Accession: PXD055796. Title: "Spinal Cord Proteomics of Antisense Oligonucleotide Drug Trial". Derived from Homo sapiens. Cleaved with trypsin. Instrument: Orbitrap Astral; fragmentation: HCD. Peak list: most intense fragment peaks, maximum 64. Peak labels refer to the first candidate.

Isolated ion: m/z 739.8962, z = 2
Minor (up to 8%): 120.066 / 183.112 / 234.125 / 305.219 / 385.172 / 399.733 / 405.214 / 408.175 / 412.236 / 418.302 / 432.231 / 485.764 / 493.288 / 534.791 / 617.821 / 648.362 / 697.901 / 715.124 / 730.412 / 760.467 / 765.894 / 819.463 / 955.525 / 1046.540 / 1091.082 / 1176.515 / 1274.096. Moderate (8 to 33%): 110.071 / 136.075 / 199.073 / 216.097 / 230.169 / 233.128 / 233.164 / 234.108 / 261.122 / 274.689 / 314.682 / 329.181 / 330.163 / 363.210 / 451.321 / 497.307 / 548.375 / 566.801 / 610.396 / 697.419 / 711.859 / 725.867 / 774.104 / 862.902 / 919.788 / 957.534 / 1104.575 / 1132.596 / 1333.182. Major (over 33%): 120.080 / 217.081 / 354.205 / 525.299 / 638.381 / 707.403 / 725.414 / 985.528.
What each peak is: 120.066 y1, 234.108 y2, 525.299 b2, 638.381 b3, 725.414 b4, 985.528 b6, 1132.596 b7, 216.097 y2-H2O, 217.081 y2-NH3, 329.181 y3-H2O, 330.163 y3-NH3, 707.403 b4-H2O, 497.307 a2, 697.419 a4, 957.534 a6, 233.128 int PY-CO, 261.122 int PY, 120.080 imm F, 136.075 imm Y
Peptide: [TMTpro]-GYISPYFINT
How sure: secure, 99%
Chemical formula: C65[13C]7H104N12[15N]2O19; Theoretical neutral mass: 1477.7778 Da; Precursor error: +0.1 ppm; Share of listed intensity explained: 59%; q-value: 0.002; Taxon: Homo sapiens; Specificity: one end was not made by the enzyme; Order not shown by the fragments: G1-Y2, P5-Y6